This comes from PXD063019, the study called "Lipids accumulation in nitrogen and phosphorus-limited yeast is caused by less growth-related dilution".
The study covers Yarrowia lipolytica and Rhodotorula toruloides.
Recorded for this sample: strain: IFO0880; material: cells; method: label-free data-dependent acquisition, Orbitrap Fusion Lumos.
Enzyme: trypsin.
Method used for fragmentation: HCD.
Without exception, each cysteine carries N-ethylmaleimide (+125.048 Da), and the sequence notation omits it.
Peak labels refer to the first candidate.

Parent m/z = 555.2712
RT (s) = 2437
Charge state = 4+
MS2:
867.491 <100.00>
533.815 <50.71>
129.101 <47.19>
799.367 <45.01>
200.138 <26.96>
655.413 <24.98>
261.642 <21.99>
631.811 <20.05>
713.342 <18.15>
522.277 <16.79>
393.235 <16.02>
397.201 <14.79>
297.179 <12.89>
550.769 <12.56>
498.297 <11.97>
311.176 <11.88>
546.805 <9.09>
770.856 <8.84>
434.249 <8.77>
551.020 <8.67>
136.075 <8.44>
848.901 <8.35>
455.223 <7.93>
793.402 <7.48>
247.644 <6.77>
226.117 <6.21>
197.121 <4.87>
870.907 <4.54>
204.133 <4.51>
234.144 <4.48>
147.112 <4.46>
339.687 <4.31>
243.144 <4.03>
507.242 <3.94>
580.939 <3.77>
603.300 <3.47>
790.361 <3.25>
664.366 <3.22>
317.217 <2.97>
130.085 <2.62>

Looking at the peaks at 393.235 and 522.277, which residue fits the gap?
The spacing of 129.042 matches glutamate (E), whose residue mass is 129.043.

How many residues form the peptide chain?
Residue count: 19.

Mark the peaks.
147.112  y1
234.144  y2
603.300  y10^2+
631.811  y11^2+
713.342  y12^2+
770.856  y13^2+
799.367  y14^2+
848.901  y15^2+
393.235  b3
197.121  b3^2+
522.277  b4
261.642  b4^2+
311.176  b5^2+
339.687  b6^2+
397.201  b7^2+
507.242  b9^2+
870.907  b15^2+
580.939  b15^3+
129.101  y1-H2O
130.085  y1-NH3
790.361  y14-H2O^2+
551.020  p-NH3^4+
136.075  immonium Y

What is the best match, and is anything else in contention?
RVHEVGDYGSTGYRYPFSK
Match confidence: 99%

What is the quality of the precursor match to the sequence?
By calculation the m/z is 555.2724, which means an error of -2.1 ppm.

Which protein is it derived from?
phenylalanine--tRNA ligase (Rt10032_c01g0063, A0A511K7R0, Rhodotorula toruloides), residues 326 to 344; it is shared, with other genes numbering 2.

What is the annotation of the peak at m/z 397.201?
At m/z 397.201: b7^2+, corresponding to the first 7 residues (RVHEVGD), charge 2+.